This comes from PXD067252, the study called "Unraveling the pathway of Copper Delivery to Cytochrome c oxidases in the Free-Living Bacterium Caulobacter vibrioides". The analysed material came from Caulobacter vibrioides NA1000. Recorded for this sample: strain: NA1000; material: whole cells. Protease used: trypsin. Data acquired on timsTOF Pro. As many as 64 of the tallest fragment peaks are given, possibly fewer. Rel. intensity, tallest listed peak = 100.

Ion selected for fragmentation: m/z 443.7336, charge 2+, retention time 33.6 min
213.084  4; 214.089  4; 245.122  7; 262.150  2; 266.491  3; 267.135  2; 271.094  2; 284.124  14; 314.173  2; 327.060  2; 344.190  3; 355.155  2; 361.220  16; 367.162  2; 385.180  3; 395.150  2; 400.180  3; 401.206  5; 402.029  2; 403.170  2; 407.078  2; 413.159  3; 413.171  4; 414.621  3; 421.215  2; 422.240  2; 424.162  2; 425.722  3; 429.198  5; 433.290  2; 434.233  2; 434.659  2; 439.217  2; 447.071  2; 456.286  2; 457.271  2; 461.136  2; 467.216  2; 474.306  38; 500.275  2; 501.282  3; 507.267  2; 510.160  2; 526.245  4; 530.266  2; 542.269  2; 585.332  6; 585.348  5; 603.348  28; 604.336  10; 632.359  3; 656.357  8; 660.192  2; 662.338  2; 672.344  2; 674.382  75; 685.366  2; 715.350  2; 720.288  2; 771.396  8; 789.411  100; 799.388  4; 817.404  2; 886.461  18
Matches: {"PDAEIVSR": 0.99}
PTMs: none
Precursor mass error: -3.3 ppm
Share of listed intensity explained: 74%
Backbone bonds with an ion: 6 of 7
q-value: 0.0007
From protein: ATP-dependent DNA helicase (CCNA_00694, A0A0H3C6D8)
Residues: 144-151
Organism: Caulobacter vibrioides
Observed mass: 885.453 Da
Specificity: one end was not made by the enzyme
Assignments:
ion	m/z
y7	789.41
y6	674.38
y4	474.31
y5	603.35
precursor	886.46
y3	361.22
b3	284.12
y7-18	771.40
y2-17	245.12
y5-18	585.33
internal DAEI	429.20
b2	213.08
b4	413.17
b5	526.25
y3-17	344.19
y4-17	457.27
y4-18	456.29
internal AEI	314.17
y2	262.15
b4-18	395.15